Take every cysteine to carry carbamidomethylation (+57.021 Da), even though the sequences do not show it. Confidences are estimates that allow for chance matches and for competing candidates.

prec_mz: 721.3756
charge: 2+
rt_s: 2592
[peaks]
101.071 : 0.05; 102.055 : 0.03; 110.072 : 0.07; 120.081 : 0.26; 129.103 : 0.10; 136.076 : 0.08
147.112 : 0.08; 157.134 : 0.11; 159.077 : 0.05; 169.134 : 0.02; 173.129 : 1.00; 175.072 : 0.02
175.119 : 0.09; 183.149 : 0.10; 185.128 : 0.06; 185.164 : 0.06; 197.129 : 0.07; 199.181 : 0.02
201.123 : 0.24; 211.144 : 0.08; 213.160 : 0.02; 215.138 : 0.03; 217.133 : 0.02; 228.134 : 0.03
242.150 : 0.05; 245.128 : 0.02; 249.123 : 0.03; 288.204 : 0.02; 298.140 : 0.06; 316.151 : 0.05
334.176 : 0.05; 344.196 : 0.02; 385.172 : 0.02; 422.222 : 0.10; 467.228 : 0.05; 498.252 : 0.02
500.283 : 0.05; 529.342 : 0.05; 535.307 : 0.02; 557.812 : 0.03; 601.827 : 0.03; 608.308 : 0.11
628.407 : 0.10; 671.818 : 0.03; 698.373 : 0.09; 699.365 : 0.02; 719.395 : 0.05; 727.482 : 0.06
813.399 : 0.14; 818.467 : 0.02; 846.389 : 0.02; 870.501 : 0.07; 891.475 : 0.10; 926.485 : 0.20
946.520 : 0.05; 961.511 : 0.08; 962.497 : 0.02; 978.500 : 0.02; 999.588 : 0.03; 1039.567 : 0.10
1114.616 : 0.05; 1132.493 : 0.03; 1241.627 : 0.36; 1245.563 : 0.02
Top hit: SIN(deam)SILDYISTSK
Posterior probability: 0.99
Runners-up: none close
Chemical formula: C63H104N14O24 | Calculated mass: 1440.7348 Da | Share of listed intensity explained: 52% | Backbone bonds with an ion: 9 of 12 | Source protein: COP9 signalosome complex subunit 2 (COPS2, P61201) | Residues: 111-123 | Species: Homo sapiens | Precursor neutral mass: 1440.737 Da | Residues whose order the peaks leave open: S1-I2, S10-S12
Fragment annotation: y1-H2O 129.103 | Y immonium 136.076 | y1 147.112 | a2 173.129 | b2 201.123 | b3-H2O 298.140 | b3 316.151 | b4-H2O 385.172 | y4 422.222 | b5-H2O 498.252 | y5 535.307 | y6 698.373 | y7 813.399 | y8 926.485 | y9 1039.567 | y11 1241.627

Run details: Species: Homo sapiens. Experimental condition: run type: fraction series; strain: Hep3B; material: cells; health: hepatocellular carcinoma; method: Q Exactive, data-dependent LC-MS/MS; fraction: fraction 12. Spectra were acquired by HCD fragmentation.